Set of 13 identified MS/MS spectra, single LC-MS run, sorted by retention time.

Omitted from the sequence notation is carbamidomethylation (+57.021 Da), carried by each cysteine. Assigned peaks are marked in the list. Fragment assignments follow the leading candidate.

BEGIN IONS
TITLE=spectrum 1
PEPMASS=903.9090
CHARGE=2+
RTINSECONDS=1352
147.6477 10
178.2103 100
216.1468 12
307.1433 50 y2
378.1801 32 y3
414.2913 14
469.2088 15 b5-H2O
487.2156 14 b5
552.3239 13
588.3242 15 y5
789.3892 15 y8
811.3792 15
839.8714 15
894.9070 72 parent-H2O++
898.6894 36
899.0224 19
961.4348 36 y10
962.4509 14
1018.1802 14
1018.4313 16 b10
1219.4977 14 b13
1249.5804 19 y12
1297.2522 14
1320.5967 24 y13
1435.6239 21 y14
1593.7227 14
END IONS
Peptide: EGGKDACKGDSGGPLACK
Estimated confidence: fairly confident, 90%
Chemical formula: C71H119N23O28S2
Intensity explained: 54%

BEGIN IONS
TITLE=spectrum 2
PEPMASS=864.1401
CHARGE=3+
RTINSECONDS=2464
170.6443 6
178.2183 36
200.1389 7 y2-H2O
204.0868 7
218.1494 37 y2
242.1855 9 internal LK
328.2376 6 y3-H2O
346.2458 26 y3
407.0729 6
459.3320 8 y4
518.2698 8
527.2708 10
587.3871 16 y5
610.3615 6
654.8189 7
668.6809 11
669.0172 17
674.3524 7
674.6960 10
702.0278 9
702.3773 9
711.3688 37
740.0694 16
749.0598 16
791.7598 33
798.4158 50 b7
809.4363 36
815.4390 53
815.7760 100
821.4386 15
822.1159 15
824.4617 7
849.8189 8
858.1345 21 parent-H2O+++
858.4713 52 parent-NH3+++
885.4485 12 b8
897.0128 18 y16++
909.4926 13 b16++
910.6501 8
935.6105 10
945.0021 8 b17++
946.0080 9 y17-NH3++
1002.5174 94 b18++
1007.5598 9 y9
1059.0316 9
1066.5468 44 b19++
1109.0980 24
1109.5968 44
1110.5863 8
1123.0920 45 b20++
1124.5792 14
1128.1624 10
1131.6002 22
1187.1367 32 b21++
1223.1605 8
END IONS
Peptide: VLRENADSLQTSLRPHADQLKAK
Estimated confidence: fairly confident, 90%
Chemical formula: C110H188N36O36
Intensity explained: 45%

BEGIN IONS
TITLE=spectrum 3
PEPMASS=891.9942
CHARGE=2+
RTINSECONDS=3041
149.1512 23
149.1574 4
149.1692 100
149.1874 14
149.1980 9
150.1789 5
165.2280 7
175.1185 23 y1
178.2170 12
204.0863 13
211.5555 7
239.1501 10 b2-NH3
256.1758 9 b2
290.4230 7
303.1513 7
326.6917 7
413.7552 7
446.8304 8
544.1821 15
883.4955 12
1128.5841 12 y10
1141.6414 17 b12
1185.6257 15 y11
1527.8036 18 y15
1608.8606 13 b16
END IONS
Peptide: VRAATVGSLASQPLQER
Estimated confidence: fairly confident, 90%
Chemical formula: C75H131N25O25
Intensity explained: 31%
Organism: Macaca mulatta

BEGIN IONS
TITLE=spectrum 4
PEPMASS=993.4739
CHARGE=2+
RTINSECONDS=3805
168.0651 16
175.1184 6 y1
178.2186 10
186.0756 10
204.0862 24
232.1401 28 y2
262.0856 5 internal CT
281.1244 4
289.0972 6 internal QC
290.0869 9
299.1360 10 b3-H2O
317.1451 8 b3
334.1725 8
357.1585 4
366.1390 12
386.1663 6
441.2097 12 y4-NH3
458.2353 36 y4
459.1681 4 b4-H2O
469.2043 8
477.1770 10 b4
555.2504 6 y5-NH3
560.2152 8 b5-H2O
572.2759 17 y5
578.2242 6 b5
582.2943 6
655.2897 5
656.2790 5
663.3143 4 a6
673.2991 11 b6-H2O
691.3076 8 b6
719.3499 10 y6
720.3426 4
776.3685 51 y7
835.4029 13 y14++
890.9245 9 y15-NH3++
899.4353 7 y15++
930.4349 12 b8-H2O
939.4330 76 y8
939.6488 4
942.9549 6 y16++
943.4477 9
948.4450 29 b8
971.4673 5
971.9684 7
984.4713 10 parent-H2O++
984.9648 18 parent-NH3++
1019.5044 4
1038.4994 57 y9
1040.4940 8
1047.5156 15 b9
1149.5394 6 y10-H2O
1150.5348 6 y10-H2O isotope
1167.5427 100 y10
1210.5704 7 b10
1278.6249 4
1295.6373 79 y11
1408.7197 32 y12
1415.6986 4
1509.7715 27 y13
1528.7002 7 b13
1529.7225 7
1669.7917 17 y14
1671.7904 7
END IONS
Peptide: TSQCTLKEVYGFNPEGR
Estimated confidence: confident, 99%
Chemical formula: C85H132N24O29S
Intensity explained: 81%

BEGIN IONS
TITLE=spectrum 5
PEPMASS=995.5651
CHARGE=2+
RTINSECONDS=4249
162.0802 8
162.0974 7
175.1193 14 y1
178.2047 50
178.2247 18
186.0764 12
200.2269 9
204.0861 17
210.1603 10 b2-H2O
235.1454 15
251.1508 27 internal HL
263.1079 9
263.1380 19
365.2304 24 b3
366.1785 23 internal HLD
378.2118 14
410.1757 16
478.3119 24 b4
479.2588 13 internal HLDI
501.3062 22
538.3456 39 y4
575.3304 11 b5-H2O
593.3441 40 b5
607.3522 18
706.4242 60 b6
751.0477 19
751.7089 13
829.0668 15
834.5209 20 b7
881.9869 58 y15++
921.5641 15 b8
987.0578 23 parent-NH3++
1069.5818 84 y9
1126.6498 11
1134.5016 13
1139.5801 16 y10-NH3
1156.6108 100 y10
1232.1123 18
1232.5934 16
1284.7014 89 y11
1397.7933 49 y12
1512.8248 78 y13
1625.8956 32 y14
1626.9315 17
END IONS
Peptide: KVHLDIKSPAFTDLHLR
Estimated confidence: confident, 99%
Chemical formula: C91H148N26O24
Intensity explained: 70%

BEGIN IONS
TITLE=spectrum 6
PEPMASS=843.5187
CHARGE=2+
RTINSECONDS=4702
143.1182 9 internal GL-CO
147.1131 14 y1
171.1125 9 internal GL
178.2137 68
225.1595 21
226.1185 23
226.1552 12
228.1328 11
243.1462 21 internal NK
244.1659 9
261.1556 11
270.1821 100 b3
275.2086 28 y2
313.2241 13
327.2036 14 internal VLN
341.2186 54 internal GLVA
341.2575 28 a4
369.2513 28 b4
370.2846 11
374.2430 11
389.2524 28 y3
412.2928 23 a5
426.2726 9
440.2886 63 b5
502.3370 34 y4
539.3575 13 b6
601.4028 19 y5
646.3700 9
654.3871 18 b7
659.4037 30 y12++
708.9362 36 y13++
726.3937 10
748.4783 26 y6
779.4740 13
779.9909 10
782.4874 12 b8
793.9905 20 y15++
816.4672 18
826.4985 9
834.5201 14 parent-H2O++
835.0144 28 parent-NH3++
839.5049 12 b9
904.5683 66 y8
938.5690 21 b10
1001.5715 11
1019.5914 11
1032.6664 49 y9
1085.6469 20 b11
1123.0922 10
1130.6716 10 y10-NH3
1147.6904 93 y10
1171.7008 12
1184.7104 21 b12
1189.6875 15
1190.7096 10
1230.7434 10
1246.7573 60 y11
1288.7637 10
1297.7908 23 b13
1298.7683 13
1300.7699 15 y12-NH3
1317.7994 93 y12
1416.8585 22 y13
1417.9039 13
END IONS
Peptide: VGLVAVDKGVFVLNKK
Estimated confidence: confident, 99%
Chemical formula: C79H136N20O20
Intensity explained: 75%

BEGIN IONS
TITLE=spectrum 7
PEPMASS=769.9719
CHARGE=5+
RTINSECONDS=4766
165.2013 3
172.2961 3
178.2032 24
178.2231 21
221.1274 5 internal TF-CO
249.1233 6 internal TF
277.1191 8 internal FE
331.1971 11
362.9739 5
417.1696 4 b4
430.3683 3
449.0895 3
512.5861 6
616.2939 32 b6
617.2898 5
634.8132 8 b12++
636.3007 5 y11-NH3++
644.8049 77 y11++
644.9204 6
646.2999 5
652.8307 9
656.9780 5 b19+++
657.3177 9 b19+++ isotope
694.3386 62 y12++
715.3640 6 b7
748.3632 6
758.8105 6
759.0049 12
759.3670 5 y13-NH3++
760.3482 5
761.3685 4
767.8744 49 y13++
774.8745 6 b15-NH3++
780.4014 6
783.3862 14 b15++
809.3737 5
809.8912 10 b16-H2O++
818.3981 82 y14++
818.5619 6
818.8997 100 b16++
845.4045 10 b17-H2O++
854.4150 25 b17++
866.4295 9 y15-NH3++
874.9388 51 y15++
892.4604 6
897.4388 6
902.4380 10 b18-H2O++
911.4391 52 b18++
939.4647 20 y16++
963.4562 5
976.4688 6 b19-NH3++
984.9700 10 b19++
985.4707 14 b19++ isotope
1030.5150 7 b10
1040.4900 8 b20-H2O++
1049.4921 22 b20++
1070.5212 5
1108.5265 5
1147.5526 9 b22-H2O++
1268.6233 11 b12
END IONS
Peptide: EGETKAVDTVHTPEAAANFELTFVGPQHAGSYRCR
Estimated confidence: fairly confident, 90%
Chemical formula: C166H253N49O55S
Intensity explained: 81%

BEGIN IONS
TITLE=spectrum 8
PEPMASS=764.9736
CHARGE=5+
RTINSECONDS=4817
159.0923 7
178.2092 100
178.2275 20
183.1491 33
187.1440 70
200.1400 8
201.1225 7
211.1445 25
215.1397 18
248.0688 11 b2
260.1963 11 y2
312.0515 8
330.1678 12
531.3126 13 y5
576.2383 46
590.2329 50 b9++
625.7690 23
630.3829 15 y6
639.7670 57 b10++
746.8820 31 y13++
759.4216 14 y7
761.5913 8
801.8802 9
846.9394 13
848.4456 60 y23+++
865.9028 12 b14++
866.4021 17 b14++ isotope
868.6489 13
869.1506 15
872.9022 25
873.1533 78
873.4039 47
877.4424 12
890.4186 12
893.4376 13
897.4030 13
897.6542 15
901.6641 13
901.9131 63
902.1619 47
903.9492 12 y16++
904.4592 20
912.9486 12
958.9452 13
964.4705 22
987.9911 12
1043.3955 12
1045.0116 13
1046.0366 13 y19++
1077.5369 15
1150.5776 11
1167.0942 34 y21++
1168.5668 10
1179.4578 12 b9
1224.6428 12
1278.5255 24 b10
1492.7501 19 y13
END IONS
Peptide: CSFTKEECHVPILEANVDAKPEKESYEVGDVLK
Estimated confidence: fairly confident, 90%
Chemical formula: C166H262N42O57S2
Intensity explained: 30%
Organism: Macaca mulatta

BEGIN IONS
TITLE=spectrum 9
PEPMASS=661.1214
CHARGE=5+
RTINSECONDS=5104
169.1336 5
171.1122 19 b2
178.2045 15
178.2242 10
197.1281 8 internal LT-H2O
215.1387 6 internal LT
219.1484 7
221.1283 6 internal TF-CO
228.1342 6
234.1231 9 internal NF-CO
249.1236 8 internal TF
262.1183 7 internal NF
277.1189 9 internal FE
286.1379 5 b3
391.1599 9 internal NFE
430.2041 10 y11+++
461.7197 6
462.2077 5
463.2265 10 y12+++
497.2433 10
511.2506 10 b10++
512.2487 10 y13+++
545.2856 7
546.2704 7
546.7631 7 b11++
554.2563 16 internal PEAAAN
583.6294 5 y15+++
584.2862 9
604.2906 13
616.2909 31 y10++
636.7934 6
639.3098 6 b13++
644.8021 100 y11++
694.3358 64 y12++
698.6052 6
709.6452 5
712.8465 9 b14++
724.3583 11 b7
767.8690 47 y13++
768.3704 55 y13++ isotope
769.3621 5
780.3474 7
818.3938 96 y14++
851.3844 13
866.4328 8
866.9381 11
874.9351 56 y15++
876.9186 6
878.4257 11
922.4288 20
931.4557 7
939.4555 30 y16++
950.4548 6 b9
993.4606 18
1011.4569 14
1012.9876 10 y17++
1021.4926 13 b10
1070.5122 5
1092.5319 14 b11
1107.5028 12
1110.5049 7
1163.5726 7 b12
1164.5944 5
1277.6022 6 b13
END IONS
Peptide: AVDTVHTPEAAANFELTFVGPQHAGSYRCR
Estimated confidence: confident, 99%
Chemical formula: C144H217N43O45S
Intensity explained: 73%

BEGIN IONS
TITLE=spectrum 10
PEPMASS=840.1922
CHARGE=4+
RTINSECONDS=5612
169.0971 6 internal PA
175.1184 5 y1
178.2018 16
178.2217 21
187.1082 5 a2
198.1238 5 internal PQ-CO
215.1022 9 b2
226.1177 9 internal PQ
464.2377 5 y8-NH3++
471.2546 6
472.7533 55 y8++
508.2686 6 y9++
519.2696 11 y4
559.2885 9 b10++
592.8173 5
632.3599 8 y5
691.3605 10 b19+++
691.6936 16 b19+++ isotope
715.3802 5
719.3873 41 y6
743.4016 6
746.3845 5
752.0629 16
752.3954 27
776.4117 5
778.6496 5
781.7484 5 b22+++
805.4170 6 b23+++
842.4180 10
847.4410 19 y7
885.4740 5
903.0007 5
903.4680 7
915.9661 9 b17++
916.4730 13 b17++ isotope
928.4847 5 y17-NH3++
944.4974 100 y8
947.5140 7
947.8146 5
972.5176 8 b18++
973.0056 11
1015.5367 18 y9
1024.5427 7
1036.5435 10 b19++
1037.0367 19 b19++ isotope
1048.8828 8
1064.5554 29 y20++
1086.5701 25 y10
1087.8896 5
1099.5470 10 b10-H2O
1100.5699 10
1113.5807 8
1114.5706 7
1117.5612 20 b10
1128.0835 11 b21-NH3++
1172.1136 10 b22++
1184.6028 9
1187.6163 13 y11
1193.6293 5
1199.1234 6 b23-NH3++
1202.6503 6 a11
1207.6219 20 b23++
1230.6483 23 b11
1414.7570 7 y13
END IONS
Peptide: VDLSFRPSQSLPASHAHLQVTAAPQSLCALR
Estimated confidence: confident, 99%
Chemical formula: C146H237N45O44S
Intensity explained: 72%

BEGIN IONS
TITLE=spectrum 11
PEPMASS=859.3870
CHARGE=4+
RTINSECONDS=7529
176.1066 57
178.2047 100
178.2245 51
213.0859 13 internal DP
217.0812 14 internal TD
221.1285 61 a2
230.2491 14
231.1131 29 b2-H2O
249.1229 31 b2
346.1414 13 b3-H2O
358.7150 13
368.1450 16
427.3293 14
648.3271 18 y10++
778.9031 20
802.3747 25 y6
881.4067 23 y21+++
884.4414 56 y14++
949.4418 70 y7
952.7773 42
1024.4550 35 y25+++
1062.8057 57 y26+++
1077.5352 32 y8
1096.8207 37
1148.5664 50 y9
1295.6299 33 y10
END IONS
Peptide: FTDSENVCQERDADPDIFFAKFTFEYSR
Estimated confidence: fairly confident, 90%
Chemical formula: C153H216N38O51S
Intensity explained: 61%

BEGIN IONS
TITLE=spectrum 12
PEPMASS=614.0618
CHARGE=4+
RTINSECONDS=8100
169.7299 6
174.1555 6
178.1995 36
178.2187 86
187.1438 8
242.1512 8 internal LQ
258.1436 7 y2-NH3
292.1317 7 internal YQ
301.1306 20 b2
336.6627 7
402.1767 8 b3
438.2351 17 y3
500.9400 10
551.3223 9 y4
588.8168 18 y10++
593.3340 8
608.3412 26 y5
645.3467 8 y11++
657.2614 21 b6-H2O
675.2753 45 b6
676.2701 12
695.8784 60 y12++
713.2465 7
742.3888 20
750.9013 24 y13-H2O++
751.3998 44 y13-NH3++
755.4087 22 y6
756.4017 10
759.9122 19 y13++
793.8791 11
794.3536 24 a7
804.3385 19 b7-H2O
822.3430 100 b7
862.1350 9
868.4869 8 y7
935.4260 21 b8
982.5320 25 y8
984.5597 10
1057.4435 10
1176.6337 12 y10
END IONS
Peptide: YHTDTGFLQTLGHNLFGLYQK
Estimated confidence: confident, 99%
Chemical formula: C114H165N29O32
Intensity explained: 69%

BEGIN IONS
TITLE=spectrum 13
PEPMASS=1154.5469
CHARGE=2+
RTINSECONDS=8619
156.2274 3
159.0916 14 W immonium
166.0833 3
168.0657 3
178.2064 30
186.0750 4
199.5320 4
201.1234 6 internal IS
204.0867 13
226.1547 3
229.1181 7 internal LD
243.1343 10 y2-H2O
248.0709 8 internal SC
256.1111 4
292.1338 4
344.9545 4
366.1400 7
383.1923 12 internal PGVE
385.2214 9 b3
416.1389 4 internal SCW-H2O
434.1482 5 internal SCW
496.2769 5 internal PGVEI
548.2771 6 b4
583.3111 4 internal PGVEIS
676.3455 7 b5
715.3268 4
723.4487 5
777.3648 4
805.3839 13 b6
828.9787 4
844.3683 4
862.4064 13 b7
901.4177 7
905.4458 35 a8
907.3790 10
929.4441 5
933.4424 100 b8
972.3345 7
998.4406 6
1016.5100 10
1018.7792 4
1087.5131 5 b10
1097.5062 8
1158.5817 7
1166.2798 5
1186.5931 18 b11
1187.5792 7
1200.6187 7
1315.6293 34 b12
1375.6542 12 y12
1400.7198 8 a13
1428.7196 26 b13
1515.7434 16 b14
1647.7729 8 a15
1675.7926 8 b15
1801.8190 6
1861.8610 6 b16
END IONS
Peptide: RLDYQEGAPGVEISCWSVEL
Estimated confidence: confident, 99%
Chemical formula: C101H154N26O34S
Intensity explained: 67%

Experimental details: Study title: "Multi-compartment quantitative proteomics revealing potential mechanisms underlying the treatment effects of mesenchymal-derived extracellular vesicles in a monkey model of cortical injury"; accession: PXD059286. The sample was prepared from Macaca mulatta. Sample details: material: depleted plasma; health: cortical injury of primary motor cortex; time: 14 days after injury (before second infusion). The sample was digested using trypsin. Fragment spectra were generated by HCD and measured on Orbitrap Fusion Lumos.